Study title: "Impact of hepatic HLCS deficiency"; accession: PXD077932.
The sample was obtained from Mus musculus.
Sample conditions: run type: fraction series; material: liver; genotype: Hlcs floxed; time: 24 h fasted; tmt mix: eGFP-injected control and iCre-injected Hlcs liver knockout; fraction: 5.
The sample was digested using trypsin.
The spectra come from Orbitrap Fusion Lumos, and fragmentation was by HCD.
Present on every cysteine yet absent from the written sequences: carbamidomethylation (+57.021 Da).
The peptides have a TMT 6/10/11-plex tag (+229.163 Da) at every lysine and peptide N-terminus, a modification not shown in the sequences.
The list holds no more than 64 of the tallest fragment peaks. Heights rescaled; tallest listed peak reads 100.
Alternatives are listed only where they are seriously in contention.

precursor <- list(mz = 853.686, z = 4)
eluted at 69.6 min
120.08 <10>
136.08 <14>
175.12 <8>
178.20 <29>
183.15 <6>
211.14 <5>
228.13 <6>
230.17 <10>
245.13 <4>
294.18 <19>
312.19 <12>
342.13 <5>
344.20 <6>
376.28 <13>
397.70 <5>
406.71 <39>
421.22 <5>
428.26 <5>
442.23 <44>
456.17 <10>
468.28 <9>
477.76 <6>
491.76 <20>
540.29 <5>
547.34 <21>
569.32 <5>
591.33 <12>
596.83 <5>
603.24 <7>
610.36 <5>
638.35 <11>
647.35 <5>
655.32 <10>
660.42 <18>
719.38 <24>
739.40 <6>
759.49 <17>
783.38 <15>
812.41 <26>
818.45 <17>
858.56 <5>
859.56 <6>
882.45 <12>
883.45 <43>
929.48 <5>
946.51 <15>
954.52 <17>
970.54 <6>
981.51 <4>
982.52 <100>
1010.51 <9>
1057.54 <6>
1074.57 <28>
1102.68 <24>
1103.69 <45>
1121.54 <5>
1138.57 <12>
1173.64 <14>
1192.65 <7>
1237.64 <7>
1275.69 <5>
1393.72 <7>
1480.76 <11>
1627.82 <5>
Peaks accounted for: 120.08 is imm(F), 136.08 is imm(Y), 175.12 is y1, 183.15 is int(PL-CO), 211.14 is int(PL), 228.13 is int(VQ), 230.17 is cleaved tag, 294.18 is int(PLT-H2O), 312.19 is int(PLT), 397.70 is b5-H2O++, 406.71 is b5++, 421.22 is y3, 428.26 is y4-CH4SO, 442.23 is b6++, 468.28 is b2, 491.76 is b7++, 540.29 is b8++, 569.32 is b3, 591.33 is y5-CH4SO, 596.83 is b9++, 610.36 is int(PLTLGQ), 638.35 is b10-H2O++, 647.35 is b10++, 655.32 is y5, 719.38 is y6-CH4SO, 783.38 is y6, 812.41 is b5, 818.45 is y7-CH4SO, 882.45 is y7, 883.45 is b6, 946.51 is y8-CH4SO, 954.52 is a7, 982.52 is b7, 1010.51 is y8, 1074.57 is y9-CH4SO, 1121.54 is y9-NH3, 1138.57 is y9, 1173.64 is y10-CH4SO, 1192.65 is b9, 1237.64 is y10, 1275.69 is b10-H2O, 1393.72 is y12-CH4SO, 1480.76 is y13-CH4SO, 1627.82 is y14-CH4SO
Suggested sequence: THTQDAVPLTLGQEFSGYVQQVQYAM(ox)VR
P(correct): 99%
Elemental formula: C148[13C]4H236N39[15N]O47S
Monoisotopic mass: 3410.7132 Da
Intensity explained: 73%
Bonds covered: 16 of 27
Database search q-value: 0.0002
Source protein: Fumarate hydratase, mitochondrial (Fh, P97807)
Location: 231-258
Taxon: Mus musculus
Residues the ladder does not order: T1-H2, Q4-D5, L11-Y18, Y24-A25, M26-V27